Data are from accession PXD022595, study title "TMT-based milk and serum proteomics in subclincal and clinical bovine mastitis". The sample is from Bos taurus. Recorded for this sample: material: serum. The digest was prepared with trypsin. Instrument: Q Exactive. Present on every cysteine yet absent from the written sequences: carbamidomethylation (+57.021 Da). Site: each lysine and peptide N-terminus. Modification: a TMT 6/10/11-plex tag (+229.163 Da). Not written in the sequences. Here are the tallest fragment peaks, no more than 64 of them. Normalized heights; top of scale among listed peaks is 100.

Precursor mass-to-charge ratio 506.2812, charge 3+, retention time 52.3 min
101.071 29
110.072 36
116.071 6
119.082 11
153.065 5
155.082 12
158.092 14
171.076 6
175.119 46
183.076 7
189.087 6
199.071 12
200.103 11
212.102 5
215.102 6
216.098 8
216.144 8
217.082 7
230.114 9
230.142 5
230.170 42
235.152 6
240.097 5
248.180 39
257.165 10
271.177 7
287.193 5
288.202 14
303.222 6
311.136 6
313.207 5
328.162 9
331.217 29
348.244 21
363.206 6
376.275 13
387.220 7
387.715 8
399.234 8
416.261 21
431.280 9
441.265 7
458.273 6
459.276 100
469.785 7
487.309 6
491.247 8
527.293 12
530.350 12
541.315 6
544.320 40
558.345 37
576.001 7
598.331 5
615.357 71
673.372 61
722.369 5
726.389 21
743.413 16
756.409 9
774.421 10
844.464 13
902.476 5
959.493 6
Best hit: TQVDTQAQQLR - near certain
Precursor error: +0.6 ppm | Source protein: Apolipoprotein A-IV (APOA4, Q32PJ2) | Organism: Bos taurus | Order taken from the database: none
Explained peaks: 175.119 (y1), 288.202 (y2), 416.261 (y3), 544.320 (y4), 615.357 (y5), 743.413 (y6), 844.464 (y7), 959.493 (y8), 331.217 (b1), 459.276 (b2), 558.345 (b3), 673.372 (b4), 774.421 (b5), 902.476 (b6), 158.092 (y1-17), 271.177 (y2-17), 399.234 (y3-17), 527.293 (y4-17), 598.331 (y5-17), 726.389 (y6-17), 441.265 (b2-18), 541.315 (b3-17), 756.409 (b5-18), 303.222 (a1), 431.280 (a2), 530.350 (a3), 189.087 (int. DT-28), 199.071 (int. DT-18), 200.103 (int. QA), 212.102 (int. TQ-18), 215.102 (int. VD), 217.082 (int. DT), 230.114 (int. TQ), 328.162 (int. QAQ), 101.071 (Q immonium), 230.170 (whole tag)